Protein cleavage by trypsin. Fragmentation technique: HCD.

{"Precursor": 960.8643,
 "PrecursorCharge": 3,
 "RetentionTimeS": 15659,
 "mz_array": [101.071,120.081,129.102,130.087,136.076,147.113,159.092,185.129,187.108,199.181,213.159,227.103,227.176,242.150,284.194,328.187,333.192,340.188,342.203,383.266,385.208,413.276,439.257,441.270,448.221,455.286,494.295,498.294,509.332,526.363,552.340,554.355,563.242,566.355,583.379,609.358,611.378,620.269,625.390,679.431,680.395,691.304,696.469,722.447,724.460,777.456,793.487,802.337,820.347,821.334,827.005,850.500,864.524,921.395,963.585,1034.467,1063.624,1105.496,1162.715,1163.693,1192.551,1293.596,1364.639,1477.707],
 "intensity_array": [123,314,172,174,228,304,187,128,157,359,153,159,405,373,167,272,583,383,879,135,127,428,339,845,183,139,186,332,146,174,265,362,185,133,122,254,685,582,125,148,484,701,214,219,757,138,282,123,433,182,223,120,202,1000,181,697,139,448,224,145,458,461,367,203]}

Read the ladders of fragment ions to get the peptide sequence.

Precursor m/z = 960.8643, charge = 3+, neutral mass = 2879.571 Da.

y-ion ladder, read starting at the C-terminus, from H2O plus a proton (19.018):
y1 147.113: +128.095 = K
y2 333.192: +186.079 = W
y3 448.221: +115.029 = D
y4 563.242: +115.021 = D
y5 620.269: +57.027 = G
y6 691.304: +71.035 = A
y7 820.347: +129.043 = E
y8 921.395: +101.048 = T
y? 1192.551: +271.156 = an open gap
y? 1293.596: +101.045 = T
y? 1364.639: +71.043 = A
y? 1477.707: +113.068 = L/I
From the last y ion up to MH+: 1402.87 = an open gap

b series read N-terminus first; origin at a proton (1.007):
b2 227.176: +226.169 = a mass that would fit L/I + L/I
b3 342.203: +115.027 = D
b4 441.270: +99.067 = V
b5 554.355: +113.085 = L/I
b6 611.378: +57.023 = G
b7 724.460: +113.082 = L/I
b? 1162.715: +438.255 = an open gap

Given the precursor mass, the b ion at 1162.715 and the y ion at 1477.707 break bonds that are 241.16 apart: a gap, perhaps K + L/I

From these steps alone: <gap 226.169>DVLGL<gap 438.255><gap 241.16>LAT<gap 271.156>TEAGDDWK. L = Leu or Ile.

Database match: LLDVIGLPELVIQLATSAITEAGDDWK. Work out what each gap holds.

LL weighs 226.168, for the gap of 226.169.
PELV weighs 438.248, for the gap of 438.255.
IQ weighs 241.143, for the gap of 241.16.
SAI weighs 271.153, for the gap of 271.156.
Its calculated mass is 2879.553 Da, and the precursor gives 2879.571.

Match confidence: 99%
Interpreted peaks: y8 = 921.395; b3 = 342.203; b4 = 441.270; b7 = 724.460; y6 = 691.304; b6 = 611.378; y2 = 333.192; y5 = 620.269; internal PELVIQ = 680.395; y12 = 1293.596; y11 = 1192.551; y7 = 820.347; a4 = 413.276; b2 = 227.176; internal LPE = 340.188; internal IQ = 242.150; y13 = 1364.639; b5 = 554.355; a2 = 199.181; internal PELV = 439.257; y1 = 147.113; internal LDV = 328.187; internal PELVI = 552.340; b11 = 1162.715; a7 = 696.469; y14 = 1477.707; W immonium = 159.092; y4 = 563.242; y3 = 448.221; y1-17 = 130.087; a5 = 526.363; y1-18 = 129.102; internal IGL = 284.194; internal PE = 227.103; internal VI = 213.159; internal ELVI = 455.286; internal VIGL = 383.266; internal LA = 185.129; internal DVIG = 385.208; y7-18 = 802.337; Q immonium = 101.071; a6 = 583.379